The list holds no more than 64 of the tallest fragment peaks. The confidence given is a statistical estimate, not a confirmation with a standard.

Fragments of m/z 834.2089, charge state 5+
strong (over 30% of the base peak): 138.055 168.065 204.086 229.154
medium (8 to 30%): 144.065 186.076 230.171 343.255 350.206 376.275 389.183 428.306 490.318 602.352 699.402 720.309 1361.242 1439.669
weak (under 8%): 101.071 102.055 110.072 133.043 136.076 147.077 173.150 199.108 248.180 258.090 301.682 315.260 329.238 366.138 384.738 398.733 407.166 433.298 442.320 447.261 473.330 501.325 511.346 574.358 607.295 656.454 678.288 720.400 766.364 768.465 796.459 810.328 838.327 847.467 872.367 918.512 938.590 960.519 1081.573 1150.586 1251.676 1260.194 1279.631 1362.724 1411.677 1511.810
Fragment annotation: nothing assigned
Peptide matches: no reliable match

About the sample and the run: Biological source: Equus caballus. Sample details: material: saliva; mixed conditions: acute abdominal disease and healthy horses with pooled internal standard. Enzyme used for proteolysis: trypsin. The instrument was Q Exactive Plus.